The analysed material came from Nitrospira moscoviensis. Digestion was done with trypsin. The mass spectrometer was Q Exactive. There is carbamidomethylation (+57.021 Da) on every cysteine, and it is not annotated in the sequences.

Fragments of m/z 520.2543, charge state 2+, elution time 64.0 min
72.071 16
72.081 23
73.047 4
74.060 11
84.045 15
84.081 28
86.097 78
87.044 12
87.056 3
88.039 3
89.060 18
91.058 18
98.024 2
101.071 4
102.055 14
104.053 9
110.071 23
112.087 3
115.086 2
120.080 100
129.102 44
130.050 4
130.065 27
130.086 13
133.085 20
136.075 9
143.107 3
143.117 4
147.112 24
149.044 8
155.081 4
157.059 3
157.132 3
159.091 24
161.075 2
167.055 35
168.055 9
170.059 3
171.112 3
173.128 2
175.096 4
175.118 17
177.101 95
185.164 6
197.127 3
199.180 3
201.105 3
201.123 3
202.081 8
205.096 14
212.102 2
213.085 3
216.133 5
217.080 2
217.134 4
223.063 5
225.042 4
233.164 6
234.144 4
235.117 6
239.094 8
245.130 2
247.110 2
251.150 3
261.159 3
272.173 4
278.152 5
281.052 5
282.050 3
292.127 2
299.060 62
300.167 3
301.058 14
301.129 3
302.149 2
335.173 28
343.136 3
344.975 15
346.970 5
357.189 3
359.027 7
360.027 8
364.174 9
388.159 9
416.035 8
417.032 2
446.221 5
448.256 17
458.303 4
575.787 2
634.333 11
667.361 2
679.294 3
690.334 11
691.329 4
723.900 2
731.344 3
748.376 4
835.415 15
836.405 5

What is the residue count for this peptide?
Residue count: 9.

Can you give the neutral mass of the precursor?
1038.494 Da, found by subtracting 1.00728 from the m/z and multiplying the difference by 2.

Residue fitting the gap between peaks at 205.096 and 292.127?
A residue mass of 87.032, that of serine (S), matches the observed gap of 87.031.

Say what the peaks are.
imm. F = 120.080, a2+ = 177.101, imm. L/I = 86.097, y1-H2O+ = 129.102, imm. K-NH3 = 84.081, y3+ = 335.173, y1+ = 147.112, imm. W = 159.091, y4+ = 448.256, y7+ = 835.415, b2+ = 205.096, y1-NH3+ = 130.086, y5+ = 634.333, b4-H2O+ = 388.159, imm. M = 104.053, y2+ = 278.152, y6+ = 748.376, imm. N = 87.056, int(WIG) = 357.189, y6-NH3+ = 731.344, b3+ = 292.127, int(IGM) = 302.149

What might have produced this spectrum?
GFSNWIGMK (almost certain, 99%)

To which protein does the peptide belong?
EfeO-type cupredoxin-like domain-containing protein (NITMOv2_4116, A0A0K2GHR1), residues 79 to 87.